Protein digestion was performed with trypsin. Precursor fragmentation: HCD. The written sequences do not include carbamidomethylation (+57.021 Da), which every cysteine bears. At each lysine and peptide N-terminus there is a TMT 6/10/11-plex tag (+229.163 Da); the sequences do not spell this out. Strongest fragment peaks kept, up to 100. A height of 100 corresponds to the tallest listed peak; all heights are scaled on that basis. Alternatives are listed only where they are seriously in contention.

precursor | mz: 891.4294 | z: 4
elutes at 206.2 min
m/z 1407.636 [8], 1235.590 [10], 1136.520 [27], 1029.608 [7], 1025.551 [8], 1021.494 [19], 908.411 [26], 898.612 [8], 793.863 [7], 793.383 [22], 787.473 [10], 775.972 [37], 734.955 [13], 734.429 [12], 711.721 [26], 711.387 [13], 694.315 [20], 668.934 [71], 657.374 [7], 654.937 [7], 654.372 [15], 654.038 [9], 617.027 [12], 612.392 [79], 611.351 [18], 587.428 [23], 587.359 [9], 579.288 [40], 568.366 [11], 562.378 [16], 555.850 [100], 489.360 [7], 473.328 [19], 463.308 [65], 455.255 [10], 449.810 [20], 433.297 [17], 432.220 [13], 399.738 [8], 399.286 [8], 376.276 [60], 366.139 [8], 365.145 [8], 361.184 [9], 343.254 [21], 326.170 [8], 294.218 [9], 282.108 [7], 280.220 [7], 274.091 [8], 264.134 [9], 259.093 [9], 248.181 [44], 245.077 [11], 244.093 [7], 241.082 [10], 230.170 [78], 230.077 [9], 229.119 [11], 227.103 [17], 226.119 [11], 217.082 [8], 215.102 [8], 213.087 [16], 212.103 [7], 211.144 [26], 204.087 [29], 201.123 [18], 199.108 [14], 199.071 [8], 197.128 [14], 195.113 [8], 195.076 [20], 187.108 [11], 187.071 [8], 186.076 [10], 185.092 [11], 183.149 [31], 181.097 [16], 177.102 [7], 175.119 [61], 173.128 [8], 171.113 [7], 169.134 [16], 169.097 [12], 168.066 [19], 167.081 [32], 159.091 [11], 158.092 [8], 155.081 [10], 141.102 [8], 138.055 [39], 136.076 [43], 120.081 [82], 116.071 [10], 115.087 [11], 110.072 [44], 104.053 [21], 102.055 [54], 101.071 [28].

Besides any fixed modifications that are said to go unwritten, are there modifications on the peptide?
Yep: phosphorylation on T10 and phosphorylation on S12.

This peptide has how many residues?
27 amino acid residues.

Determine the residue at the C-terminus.
Arginine [R].

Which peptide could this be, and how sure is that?
KPITPDLLMT[Phospho]PS[Phospho]DQGDVDLDVDFAADR
Assignment confidence: 99%

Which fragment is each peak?
- 101.07: imm. Q
- 104.05: imm. M
- 120.08: imm. F
- 158.09: y(1)-NH3
- 175.12: y(1)
- 181.10: y(3)++
- 230.17: intact tag
- 294.22: b(1)++
- 326.17: internal PDL
- 361.18: y(3)
- 399.29: b(3)++
- 432.22: y(4)
- 449.81: b(4)++
- 555.85: b(6)++
- 579.29: y(5)
- 587.43: b(1)
- 612.39: b(7)++
- 668.93: b(8)++
- 694.32: y(6)
- 775.97: b(10)-H3PO4++
- 793.38: y(7)
- 898.61: b(4)
- 908.41: y(8)
- 1021.49: y(9)
- 1136.52: y(10)
- 1235.59: y(11)
- 1407.64: y(13)

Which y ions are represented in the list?
y1, y3, y4, y5, y6, y7, y8, y9, y10, y11 and y13.

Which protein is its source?
Sodium-dependent proline transporter (Slc6a7, Q6PGE7), residues 11 to 37.